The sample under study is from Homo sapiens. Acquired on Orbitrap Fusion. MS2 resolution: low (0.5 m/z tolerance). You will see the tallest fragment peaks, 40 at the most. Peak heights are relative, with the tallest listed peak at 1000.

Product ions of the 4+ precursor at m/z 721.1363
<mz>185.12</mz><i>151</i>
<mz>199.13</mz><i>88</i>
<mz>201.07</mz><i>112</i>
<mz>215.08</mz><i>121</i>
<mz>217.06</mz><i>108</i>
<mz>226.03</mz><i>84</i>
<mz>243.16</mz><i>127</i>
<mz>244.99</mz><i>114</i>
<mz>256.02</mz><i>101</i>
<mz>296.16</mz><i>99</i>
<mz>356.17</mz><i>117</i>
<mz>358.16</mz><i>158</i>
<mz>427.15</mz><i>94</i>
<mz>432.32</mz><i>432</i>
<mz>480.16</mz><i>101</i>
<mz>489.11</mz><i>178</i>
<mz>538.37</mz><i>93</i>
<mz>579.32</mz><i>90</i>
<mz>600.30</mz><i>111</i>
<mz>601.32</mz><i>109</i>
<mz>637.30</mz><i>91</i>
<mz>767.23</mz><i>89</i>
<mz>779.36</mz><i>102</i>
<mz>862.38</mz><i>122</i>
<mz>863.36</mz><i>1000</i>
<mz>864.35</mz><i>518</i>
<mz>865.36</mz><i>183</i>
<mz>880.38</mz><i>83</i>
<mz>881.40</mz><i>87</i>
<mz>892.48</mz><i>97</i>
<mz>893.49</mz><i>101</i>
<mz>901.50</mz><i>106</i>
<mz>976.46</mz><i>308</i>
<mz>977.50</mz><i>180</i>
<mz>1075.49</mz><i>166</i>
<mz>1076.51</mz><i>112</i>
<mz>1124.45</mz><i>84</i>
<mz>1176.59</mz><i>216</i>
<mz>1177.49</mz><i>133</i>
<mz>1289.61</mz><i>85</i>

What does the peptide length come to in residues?
Peptide length = 25 residues.

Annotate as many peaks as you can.
185.12 is y1 +R(+10.01) | 637.30 is y5 | 863.36 is y7 +PE | 432.32 is y7++ | 976.46 is y8 +L | 1075.49 is y9 +V | 538.37 is y9++ | 1176.59 is y10 +T | 1289.61 is y11 +L | 480.16 is b4 | 579.32 is b5 +V | 767.23 is b7 +TS | 880.38 is b8 +L | 1124.45 is b10 +PF | 862.38 is b8-H2O | 864.35 is y7 iso1 | 1076.51 is y9 iso1 | 1177.49 is y10 iso1

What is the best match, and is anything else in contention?
#1 YSNDVTSLPFLLEILTVLPEEVHSR(+10.01) [very high, 99%]

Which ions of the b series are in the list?
b4, b5, b7, b8 and b10.

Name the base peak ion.
Assignment for m/z 863.36: y7, i.e. the last 7 residues (PEEVHSR), charge 1+.

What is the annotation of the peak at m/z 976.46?
m/z 976.46 is y8: the last 8 residues (LPEEVHSR), charge 1+.

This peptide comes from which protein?
Transportin-3 (TNPO3, Q9Y5L0), residues 133 to 157.